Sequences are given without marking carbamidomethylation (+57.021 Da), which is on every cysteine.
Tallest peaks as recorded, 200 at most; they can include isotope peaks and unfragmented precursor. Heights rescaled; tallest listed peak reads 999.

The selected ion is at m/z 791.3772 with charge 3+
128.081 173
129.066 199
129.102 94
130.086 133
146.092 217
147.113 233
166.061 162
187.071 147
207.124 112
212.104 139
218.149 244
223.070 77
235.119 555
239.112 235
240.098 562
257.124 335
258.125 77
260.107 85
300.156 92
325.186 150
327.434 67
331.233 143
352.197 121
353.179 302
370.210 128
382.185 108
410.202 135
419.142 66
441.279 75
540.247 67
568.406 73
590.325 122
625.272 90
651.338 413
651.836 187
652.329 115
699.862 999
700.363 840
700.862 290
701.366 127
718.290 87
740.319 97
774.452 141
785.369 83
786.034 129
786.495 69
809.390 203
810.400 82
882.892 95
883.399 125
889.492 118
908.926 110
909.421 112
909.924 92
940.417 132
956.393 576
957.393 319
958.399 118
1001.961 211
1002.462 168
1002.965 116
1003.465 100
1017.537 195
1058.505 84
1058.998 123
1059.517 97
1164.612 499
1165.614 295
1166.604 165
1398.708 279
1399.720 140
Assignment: QQIGESDTDPHFQDALMQLAK, high, 99%
Modifications: none
Calculated mass: 2371.1114 Da
Precursor mass error: -0.7 ppm
Matched intensity: 82%
Bond coverage: 13 of 20
Neutral mass: 2371.110 Da
Residues the ladder does not order: G4-E5, S6-D9, A15-L16, M17-Q18
Fragment ions: 129.102 y(1)-H2O, 130.086 y(1)-NH3, 147.113 y(1), 187.071 internal GE, 207.124 internal PH-CO, 218.149 y(2), 235.119 internal PH, 239.112 b(2)-H2O, 240.098 b(2)-NH3, 257.124 b(2), 258.125 b(2) isotope, 260.107 internal MQ, 300.156 internal IGE, 331.233 y(3), 352.197 b(3)-H2O, 353.179 b(3)-NH3, 370.210 b(3), 382.185 internal PHF, 410.202 b(4)-NH3, 419.142 internal SDTD, 441.279 y(4)-H2O, 590.325 y(5), 625.272 internal PHFQD, 651.338 y(11) 2+, 651.836 y(11) 2+ isotope, 699.862 y(12) 2+, 700.363 y(12) 2+ isotope, 700.862 y(12) 2+ 2nd isotope, 701.366 y(12) 2+ 3rd isotope, 740.319 b(7)-H2O, 774.452 y(7), 785.369 parent-H2O 3+, 882.892 b(16)-H2O 2+, 883.399 b(16)-NH3 2+, 889.492 y(8), 908.926 y(16) 2+, 909.421 y(16) 2+ isotope, 909.924 y(16) 2+ 2nd isotope, 956.393 b(9)-H2O, 957.393 b(9)-H2O isotope, 958.399 b(9)-H2O 2nd isotope, 1001.961 y(18) 2+, 1002.462 y(18) 2+ isotope, 1002.965 y(18) 2+ 2nd isotope, 1003.465 y(18) 2+ 3rd isotope, 1017.537 y(9), 1058.505 y(19) 2+, 1058.998 y(19) 2+ isotope, 1164.612 y(10), 1165.614 y(10) isotope, 1398.708 y(12), 1399.720 y(12) isotope

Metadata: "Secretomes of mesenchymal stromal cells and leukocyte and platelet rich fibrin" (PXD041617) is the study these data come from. The specimen is from Homo sapiens. The sample: material: L-PRF conditioned medium; extract: conditioned medium, 3 kDa ultrafiltration. Proteins were digested with trypsin. MS2 spectra: HCD, acquired on LTQ Orbitrap Elite.